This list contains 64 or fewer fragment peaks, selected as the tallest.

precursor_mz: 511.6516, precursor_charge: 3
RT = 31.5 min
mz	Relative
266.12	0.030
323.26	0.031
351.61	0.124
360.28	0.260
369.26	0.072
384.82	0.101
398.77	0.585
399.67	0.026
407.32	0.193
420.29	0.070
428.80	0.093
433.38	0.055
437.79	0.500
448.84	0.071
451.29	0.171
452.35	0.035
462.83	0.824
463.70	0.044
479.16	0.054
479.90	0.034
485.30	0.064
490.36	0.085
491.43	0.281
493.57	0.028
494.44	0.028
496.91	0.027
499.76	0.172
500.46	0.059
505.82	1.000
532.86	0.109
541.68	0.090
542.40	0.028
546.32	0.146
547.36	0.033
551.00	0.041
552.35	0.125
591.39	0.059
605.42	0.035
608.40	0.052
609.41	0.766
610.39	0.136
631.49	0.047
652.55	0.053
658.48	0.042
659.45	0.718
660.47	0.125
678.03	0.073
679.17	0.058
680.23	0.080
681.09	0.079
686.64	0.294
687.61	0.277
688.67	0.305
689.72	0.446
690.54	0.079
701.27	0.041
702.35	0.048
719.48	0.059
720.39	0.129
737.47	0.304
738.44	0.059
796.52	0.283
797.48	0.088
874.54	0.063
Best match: (tmtpro)-QLLQSAHK(tmtpro) [toss-up, 55%]; or (tmtpro)-RPTPPASAK(tmtpro) [long shot, 10%]
The fragments do not clearly separate these candidates.
Identified fragments, assuming the first:
451.29  y1
494.44  y6(2+)
551.00  y7(2+)
546.32  b2
532.86  b7-H2O(2+)
631.49  a3
428.80  b5-H2O(2+) or y5-H2O(2+)
437.79  y5(2+) or b5(2+)
541.68  b7(2+) or y7-H2O(2+)
659.45  y3 or b3
505.82  precursor-H2O(3+)
452.35  y1 13C
547.36  b2 13C

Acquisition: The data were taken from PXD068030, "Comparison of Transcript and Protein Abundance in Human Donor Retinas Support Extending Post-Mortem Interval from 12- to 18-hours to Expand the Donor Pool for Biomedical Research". Material from Homo sapiens was analysed. Conditions of this sample: material: retina (macular punch inferior to fovea); mixed in multiplex: post-mortem interval 12 h and 18 h, 7 donors; fraction: high pH fraction 26% acetonitrile. The protease used was trypsin. Measured on Orbitrap Eclipse (CID). Fragment tolerance: 0.5 m/z.